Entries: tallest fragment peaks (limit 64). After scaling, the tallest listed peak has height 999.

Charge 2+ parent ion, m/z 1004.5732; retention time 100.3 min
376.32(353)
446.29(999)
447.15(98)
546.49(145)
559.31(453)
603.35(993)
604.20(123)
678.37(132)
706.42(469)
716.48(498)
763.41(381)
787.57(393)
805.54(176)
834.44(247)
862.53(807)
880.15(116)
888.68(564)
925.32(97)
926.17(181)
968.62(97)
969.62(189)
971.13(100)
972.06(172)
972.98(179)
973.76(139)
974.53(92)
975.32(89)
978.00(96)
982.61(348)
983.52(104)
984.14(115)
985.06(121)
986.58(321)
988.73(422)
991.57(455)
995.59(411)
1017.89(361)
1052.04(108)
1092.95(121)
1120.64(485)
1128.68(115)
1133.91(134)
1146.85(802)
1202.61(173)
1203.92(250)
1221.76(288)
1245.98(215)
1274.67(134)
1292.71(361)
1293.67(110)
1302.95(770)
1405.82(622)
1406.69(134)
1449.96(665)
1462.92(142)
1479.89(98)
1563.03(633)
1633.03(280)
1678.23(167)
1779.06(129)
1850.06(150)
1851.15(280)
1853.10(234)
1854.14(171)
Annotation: 376.32 = y1; 546.49 = y2; 603.35 = y3; 716.48 = y4; 787.57 = y5; 888.68 = y6; 1017.89 = y7; 1146.85 = y8; 1245.98 = y9; 1302.95 = y10; 1449.96 = y11; 1563.03 = y12; 446.29 = b2; 559.31 = b3; 706.42 = b4; 763.41 = b5; 862.53 = b6; 991.57 = b7; 1120.64 = b8; 1221.76 = b9; 1292.71 = b10; 1405.82 = b11; 1462.92 = b12; 1633.03 = b13; 1128.68 = y8-H2O; 1274.67 = b10-H2O; 678.37 = a4; 834.44 = a6; 995.59 = precursor-H2O^2; 447.15 = b2 M+1; 604.20 = y3 M+1; 1293.67 = b10 M+1; 1406.69 = b11 M+1
Possible identities:
1. [TMT6plex]-TDIFGVEETAIGK[Acetyl]K[TMT6plex] (99%)
Modifications: a TMT 6/10/11-plex tag on the N-terminus, acetylation on K13 and a TMT 6/10/11-plex tag on K14
Elemental formula: C85[13C]8H152N18[15N]2O28
Calculated mass: 2007.1294 Da
Precursor mass error: +1.2 ppm
Matched intensity: 73%
Backbone bonds with an ion: 12 of 13
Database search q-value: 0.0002
Residues whose order the peaks leave open: T1-D2

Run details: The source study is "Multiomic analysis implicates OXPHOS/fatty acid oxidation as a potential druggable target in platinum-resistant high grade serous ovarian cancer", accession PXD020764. Sample origin: Homo sapiens. Paired high grade serous ovarian cancer cell lines taken from three patients before and after acquiring platinum resistance were treated with carboplatin (8 and 24 hours) or vehicle, in biological triplicate, and profiled by multiomics to find pathways linked to resistance. These runs are the acetylome of the cell lines, multiplexed as six TMT-10plex groups, each with a pooled bridge channel. Conditions of this sample: material: cells; health: high grade serous ovarian cancer; extract: acetyl-lysine peptide enrichment (acetylome); multiplexed conditions: cell line pairs (platinum-sensitive and resistant), carboplatin 8 h, 24 h or vehicle, plus bridge channel. Cleaved with trypsin. Instrument = Orbitrap Fusion; fragmentation = CID. Expect fragment mass errors of up to 0.5 m/z.